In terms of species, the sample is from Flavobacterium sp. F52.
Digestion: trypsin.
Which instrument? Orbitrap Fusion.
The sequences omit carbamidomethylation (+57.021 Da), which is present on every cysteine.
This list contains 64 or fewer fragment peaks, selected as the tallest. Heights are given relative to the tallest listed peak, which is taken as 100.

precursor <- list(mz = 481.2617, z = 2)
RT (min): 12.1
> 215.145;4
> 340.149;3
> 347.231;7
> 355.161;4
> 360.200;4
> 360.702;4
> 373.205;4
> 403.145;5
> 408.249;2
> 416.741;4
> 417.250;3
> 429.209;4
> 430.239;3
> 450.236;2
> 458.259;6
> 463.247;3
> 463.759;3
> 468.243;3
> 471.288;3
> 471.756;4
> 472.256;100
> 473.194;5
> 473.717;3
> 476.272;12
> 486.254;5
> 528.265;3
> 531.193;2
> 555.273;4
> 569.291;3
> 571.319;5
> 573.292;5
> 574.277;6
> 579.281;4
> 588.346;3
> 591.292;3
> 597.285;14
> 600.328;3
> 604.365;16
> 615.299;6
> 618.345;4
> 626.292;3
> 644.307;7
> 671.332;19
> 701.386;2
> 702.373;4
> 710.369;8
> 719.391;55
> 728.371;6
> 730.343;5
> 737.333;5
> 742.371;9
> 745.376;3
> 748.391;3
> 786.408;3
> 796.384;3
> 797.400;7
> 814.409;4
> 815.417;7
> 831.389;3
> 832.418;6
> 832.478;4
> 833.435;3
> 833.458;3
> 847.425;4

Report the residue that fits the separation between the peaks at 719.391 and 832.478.
A gap of 113.087 fits leucine or isoleucine (L/I), residue mass 113.084.

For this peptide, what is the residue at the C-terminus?
Residue: lysine (K).

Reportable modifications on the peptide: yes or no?
None.

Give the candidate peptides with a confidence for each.
EIDKELSK
Reliability: almost certain

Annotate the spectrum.
347.231 y3
476.272 y4
604.365 y5
719.391 y6
360.200 y6^2
832.478 y7
416.741 y7^2
486.254 b4
615.299 b5
728.371 b6
815.417 b7
458.259 y4-18
701.386 y6-18
702.373 y6-17
340.149 b3-18
468.243 b4-18
597.285 b5-18
710.369 b6-18
797.400 b7-18
472.256 p-18^2

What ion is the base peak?
Peak at m/z 472.256, assigned p-18^2: the whole peptide after loss of water.

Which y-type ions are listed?
y3, y4, y5, y6 and y7.

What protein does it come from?
Peptidyl-dipeptidase Dcp (SAMN02927916_3538, A0ABY0LZG6, Flavobacterium anhuiense), residues 157 to 164 (other genes whose proteins hold it: 2).

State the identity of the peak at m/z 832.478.
The identity of the m/z 832.478 peak is y7: the last 7 residues (IDKELSK), charge 1+.